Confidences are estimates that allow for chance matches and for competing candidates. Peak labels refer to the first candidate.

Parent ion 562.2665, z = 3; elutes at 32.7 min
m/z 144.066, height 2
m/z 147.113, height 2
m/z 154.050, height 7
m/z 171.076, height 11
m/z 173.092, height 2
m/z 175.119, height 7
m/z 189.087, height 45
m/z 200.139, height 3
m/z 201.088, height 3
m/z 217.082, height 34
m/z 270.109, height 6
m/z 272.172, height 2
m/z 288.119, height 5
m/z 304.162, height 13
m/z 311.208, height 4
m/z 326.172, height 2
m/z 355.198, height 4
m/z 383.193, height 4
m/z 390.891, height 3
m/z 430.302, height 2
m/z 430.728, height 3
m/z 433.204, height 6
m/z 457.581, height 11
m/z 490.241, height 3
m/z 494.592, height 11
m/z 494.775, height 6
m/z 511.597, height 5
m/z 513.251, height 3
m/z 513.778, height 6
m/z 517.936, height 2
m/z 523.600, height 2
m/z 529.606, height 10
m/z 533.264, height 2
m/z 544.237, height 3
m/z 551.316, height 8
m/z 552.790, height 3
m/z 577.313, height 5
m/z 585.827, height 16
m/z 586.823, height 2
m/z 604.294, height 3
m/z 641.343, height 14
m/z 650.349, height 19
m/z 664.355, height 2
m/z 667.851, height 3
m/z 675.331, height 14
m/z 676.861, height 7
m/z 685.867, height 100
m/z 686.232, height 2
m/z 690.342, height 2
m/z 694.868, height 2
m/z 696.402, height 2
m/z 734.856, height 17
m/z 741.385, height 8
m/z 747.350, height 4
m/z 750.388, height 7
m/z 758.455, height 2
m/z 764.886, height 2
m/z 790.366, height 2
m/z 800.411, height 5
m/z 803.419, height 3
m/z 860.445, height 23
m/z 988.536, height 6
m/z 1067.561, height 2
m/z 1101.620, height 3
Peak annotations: y1 at 175.12, y2 at 304.16, y3 at 433.20, y5 at 675.33, y6 at 803.42, y7 at 860.45, y7++ at 430.73, y8 at 988.54, y8++ at 494.78, y9 at 1101.62, y9++ at 551.32, y12++ at 734.86, y12+++ at 490.24, b2 at 217.08, b3 at 288.12, y4-H2O at 544.24, y10-H3PO4++ at 585.83, y11-H3PO4++ at 650.35, y12-H3PO4++ at 685.87, y13-H3PO4++ at 750.39, y13-H2O++ at 790.37, b3-H2O at 270.11, a2 at 189.09, prec-H3PO4+++ at 529.61, internal EA-CO at 173.09, internal EA at 201.09
Plausible peptides:
* SEAES[Phospho]LKGKLEEER, probability 0.99
Formula: C66H114N19O30P; Calculated monoisotopic mass: 1683.7717 Da; Precursor error: +3.6 ppm; Share of listed intensity explained: 70%; Species: Mus musculus; Order not fixed by the main ion series: S1-E2, E4-S5, L10-E11

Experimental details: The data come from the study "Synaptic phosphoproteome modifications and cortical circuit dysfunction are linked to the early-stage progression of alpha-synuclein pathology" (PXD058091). organism=Mus musculus. Recorded for this sample: strain: C57; material: sensorimotor cortex homogenate; treatment: monomeric alpha-synuclein (control); time: 3 months post-injection; extract: phosphopeptide enrichment (PolyMAC). Protein cleavage by trypsin. Precursors were fragmented using HCD; instrument: Orbitrap Fusion Lumos.